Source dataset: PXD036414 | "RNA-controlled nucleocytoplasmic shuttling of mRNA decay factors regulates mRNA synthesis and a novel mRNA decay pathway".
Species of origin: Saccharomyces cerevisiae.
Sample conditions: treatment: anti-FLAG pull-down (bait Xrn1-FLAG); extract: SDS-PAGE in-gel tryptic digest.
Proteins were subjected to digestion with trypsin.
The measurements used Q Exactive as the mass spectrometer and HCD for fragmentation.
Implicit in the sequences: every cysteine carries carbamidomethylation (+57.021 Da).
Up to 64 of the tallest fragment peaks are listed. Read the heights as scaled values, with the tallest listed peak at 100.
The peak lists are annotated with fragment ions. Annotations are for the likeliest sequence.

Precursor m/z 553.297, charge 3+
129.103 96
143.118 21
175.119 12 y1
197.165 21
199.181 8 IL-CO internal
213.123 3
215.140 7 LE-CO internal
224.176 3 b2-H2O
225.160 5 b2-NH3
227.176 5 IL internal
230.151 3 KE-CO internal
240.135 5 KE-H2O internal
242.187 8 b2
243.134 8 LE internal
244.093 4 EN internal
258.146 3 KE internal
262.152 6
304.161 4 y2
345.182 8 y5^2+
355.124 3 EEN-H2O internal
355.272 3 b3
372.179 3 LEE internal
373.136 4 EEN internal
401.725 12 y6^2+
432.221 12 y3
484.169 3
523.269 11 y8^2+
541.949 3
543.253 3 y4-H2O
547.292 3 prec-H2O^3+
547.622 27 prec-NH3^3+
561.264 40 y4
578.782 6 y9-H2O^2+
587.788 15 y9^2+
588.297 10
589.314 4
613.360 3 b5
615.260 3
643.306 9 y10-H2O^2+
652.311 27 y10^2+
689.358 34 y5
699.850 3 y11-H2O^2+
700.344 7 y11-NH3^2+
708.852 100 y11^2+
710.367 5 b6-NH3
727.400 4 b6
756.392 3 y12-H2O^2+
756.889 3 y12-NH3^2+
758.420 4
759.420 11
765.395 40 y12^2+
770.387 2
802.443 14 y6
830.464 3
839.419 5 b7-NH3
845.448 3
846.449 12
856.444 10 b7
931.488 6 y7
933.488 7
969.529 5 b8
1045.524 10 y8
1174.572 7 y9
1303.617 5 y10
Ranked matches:
1) KILEENELKEQER (confidence 0.99)
Chemical formula: C70H120N20O26; Calculated mass: 1656.8683 Da; Intensity explained: 71%; Bonds covered: 12 of 12; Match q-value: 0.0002; Protein: Cln three (Cln3) requiring protein (CTR9, A6ZN67); Measured neutral mass: 1656.869 Da; Order not fixed by the main ion series: none